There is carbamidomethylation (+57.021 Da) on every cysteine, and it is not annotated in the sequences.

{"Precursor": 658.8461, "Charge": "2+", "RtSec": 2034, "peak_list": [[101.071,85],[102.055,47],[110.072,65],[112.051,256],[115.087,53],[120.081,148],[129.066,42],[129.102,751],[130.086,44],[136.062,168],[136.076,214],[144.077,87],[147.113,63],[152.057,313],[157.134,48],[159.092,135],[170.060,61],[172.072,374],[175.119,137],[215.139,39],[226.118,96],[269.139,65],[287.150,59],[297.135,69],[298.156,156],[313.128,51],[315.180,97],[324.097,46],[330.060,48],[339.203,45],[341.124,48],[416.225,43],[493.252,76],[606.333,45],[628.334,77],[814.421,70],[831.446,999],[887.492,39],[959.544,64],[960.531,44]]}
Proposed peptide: [+43.0058]-QWKPQLGFNR
Confidence in the match: 99%
Chemical formula: C60H89N19O15 | Monoisotopic mass: 1315.6786 Da | Source protein: 5'-3' exoribonuclease 2 (XRN2, Q9H0D6) | Location: 794-803 | Neutral mass: 1315.678 Da | Order not fixed by the main ion series: P4-Q5, G7-N9
Peak identities:
101.071 imm(Q)
120.081 imm(F)
144.077 a1
159.092 imm(W)
172.072 b1
175.119 y1
226.118 int PQ
315.180 int WK
339.203 int PQL
341.124 b2-NH3
416.225 y7++
493.252 y4
606.333 y5
814.421 y7-NH3
831.446 y7
959.544 y8

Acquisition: The biological material was derived from Homo sapiens. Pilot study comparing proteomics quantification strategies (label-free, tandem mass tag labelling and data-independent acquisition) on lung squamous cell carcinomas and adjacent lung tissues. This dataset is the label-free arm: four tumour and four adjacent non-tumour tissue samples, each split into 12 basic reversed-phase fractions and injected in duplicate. Experimental condition: material: lung tissue; clinical group: lung squamous cell carcinoma tumor; method: label-free LC-MS/MS, Q Exactive, basic reversed-phase fractionation; fraction: bRPLC fraction 05. The protease here was trypsin. Tandem mass spectra were obtained by HCD.